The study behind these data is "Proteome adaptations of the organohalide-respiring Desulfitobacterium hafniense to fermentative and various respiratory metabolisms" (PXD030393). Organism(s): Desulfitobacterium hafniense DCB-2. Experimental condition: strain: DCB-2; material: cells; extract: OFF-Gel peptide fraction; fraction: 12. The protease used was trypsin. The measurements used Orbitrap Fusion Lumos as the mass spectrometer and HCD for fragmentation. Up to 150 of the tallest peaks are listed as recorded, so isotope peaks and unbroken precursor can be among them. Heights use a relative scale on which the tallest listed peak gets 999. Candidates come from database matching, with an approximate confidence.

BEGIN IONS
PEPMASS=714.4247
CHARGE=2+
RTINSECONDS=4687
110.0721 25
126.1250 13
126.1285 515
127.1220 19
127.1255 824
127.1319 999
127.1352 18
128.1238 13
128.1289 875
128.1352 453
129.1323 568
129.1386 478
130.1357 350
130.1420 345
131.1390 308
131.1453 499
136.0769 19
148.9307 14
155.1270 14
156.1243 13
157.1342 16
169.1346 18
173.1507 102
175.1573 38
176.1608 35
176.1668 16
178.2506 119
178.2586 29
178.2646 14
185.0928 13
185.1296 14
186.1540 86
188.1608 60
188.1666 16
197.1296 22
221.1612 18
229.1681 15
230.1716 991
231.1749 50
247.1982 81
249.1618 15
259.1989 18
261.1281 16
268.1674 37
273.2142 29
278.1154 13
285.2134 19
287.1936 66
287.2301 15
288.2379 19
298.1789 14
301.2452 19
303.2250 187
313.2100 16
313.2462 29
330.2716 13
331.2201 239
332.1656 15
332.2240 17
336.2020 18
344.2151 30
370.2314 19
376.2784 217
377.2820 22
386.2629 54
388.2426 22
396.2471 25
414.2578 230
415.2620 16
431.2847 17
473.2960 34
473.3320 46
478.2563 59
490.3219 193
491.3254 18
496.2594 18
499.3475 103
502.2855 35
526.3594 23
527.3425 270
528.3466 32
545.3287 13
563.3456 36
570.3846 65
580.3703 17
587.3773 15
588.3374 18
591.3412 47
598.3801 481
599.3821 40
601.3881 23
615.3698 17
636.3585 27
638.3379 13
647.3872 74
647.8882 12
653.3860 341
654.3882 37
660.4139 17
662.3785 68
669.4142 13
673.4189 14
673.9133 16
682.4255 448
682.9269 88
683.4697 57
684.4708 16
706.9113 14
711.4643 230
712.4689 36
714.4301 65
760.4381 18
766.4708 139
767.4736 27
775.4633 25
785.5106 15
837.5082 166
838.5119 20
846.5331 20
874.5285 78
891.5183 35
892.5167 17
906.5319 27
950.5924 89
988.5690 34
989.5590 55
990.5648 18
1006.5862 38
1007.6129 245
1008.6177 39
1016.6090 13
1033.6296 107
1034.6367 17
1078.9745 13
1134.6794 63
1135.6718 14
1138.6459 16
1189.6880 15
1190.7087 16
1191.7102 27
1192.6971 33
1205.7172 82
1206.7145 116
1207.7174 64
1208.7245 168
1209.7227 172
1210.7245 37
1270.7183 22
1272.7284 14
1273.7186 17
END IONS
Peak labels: 126.1250 (reporter ion), 126.1285 (reporter ion), 127.1220 (reporter ion), 127.1255 (reporter ion), 127.1319 (reporter ion), 127.1352 (reporter ion), 128.1238 (reporter ion), 128.1289 (reporter ion), 128.1352 (reporter ion), 129.1323 (reporter ion), 129.1386 (reporter ion), 130.1357 (reporter ion), 130.1420 (reporter ion), 131.1390 (reporter ion), 131.1453 (reporter ion), 136.0769 (immonium Y), 230.1716 (cleaved tag), 231.1749 (cleaved tag iso1), 303.2250 (a1), 331.2201 (b1), 332.1656 (int M[Oxidation]LA), 332.2240 (b1 iso1), 376.2784 (y1), 377.2820 (y1 iso1), 414.2578 (b2-CH4SO), 415.2620 (b2-CH4SO iso1), 473.2960 (y2-NH3), 478.2563 (b2), 490.3219 (y2), 491.3254 (y2 iso1), 527.3425 (b3-CH4SO), 528.3466 (b3-CH4SO iso1), 563.3456 (a3), 591.3412 (b3), 598.3801 (b4-CH4SO), 599.3821 (b4-CH4SO iso1), 636.3585 (y3-NH3), 653.3860 (y3), 654.3882 (y3 iso1), 662.3785 (b4), 682.4255 (precursor-CH4SO(2+)), 682.9269 (precursor-CH4SO(2+) iso1), 711.4643 (b5-CH4SO), 712.4689 (b5-CH4SO iso1), 766.4708 (y4), 767.4736 (y4 iso1), 775.4633 (b5), 837.5082 (y5), 838.5119 (y5 iso1), 874.5285 (b6-CH4SO), 950.5924 (y6), 988.5690 (b7-CH4SO), 1033.6296 (y7-CH4SO), 1034.6367 (y7-CH4SO iso1)
Peptide: [TMT6plex]-TM[Oxidation]LAIYNK[TMT6plex] (0.99)
Modifications: a TMT 6/10/11-plex tag on the N-terminus, oxidation on M2 and a TMT 6/10/11-plex tag on K8 | Formula: C59[13C]8H112N12[15N]2O17S | Cleavages seen: 7 of 7 | Residues whose order the peaks leave open: none